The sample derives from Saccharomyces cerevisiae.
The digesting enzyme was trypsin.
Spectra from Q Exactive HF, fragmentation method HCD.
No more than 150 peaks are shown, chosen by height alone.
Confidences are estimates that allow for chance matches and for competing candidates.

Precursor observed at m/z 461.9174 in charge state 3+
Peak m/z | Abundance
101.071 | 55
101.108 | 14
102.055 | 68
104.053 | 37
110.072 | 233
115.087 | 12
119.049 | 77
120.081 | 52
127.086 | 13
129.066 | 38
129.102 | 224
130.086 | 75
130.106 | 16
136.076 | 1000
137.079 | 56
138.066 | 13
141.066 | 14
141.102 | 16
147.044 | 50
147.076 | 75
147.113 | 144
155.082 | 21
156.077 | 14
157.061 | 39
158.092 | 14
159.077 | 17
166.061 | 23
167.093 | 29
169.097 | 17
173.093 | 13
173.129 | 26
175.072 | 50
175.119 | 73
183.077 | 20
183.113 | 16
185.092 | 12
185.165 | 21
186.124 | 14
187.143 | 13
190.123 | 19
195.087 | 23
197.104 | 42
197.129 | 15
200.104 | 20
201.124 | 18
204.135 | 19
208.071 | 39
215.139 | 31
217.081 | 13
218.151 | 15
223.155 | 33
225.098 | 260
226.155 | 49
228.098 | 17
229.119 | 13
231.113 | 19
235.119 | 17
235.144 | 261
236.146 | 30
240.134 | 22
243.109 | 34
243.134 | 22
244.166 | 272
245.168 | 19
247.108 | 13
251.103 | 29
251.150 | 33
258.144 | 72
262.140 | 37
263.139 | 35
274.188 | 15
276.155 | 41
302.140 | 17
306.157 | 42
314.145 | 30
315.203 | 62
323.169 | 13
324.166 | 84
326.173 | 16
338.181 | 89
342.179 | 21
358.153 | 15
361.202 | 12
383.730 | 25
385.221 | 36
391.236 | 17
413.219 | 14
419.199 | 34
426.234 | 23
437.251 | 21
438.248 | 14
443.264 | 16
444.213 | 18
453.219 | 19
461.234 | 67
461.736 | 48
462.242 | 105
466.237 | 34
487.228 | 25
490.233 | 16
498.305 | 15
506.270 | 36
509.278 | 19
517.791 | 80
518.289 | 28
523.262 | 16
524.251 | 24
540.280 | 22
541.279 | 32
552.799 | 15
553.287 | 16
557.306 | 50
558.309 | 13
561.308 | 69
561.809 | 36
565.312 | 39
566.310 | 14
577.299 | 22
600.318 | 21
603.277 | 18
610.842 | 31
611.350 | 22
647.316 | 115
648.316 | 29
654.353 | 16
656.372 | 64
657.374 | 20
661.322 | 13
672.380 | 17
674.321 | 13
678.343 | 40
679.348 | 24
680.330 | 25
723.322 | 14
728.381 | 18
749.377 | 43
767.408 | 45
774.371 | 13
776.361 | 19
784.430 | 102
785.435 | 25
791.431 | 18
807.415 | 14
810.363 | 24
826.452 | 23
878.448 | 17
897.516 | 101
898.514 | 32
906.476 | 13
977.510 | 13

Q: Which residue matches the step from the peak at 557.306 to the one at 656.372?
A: The difference is 99.066, which corresponds to valine (V), residue mass 99.068.

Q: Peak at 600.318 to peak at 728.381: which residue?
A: The gap comes to 128.063. The residue that fits is glutamine (Q), residue mass 128.059.

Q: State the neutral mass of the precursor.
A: 1382.730 Da, found by subtracting 1.00728 from the m/z and multiplying the difference by 3.

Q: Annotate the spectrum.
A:
* 147.113 = y1 +K
* 244.166 = y2 +P
* 315.203 = y3 +A
* 443.264 = y4 +Q
* 557.306 = y5 +N
* 656.372 = y6 +V
* 784.430 = y7 +Q
* 897.516 = y8 +I
* 517.791 = y9²⁺ +H
* 561.308 = y10²⁺ +S
* 610.842 = y11²⁺ +V
* 263.139 = b2 +YV
* 487.228 = b4 +SH
* 600.318 = b5 +I
* 728.381 = b6 +Q
* 129.102 = y1-H2O
* 130.086 = y1-NH3
* 226.155 = y2-H2O
* 426.234 = y4-NH3
* 540.280 = y5-NH3
* 767.408 = y7-NH3
* 509.278 = y9-NH3²⁺
* 552.799 = y10-NH3²⁺
* 235.144 = a2
* 141.102 = int. AP-CO
* 169.097 = int. AP
* 197.104 = int. SH-CO
* 200.104 = int. QA
* 223.155 = int. HI-CO
* 225.098 = int. SH
* 243.109 = int. NQ
* 251.150 = int. HI
* 306.157 = int. VSH-H2O
* 314.145 = int. NQA
* 324.166 = int. VSH
* 338.181 = int. SHI
* 342.179 = int. QVN
* 437.251 = int. VSHI
* 101.071 = Q immonium
* 101.108 = K immonium
* 110.072 = H immonium
* 136.076 = Y immonium
* 130.106 = y1-H2O M+1
* 137.079 = Y immonium M+1
* 236.146 = a2 M+1
* 245.168 = y2 M+1
* 518.289 = y9²⁺ M+1
* 558.309 = y5 M+1
* 561.809 = y10²⁺ M+1
* 657.374 = y6 M+1
* 785.435 = y7 M+1
* 898.514 = y8 M+1

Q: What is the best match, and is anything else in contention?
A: YVSHIQVNQAPK (confidence 99%)

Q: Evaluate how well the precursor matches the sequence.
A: Computed m/z 461.9175, giving -0.2 ppm error.

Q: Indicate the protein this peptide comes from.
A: Large ribosomal subunit protein uL22A (RPL17A, P05740), residues 113 to 124 (other genes whose proteins hold it: 1).

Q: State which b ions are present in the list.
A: b2, b4, b5 and b6.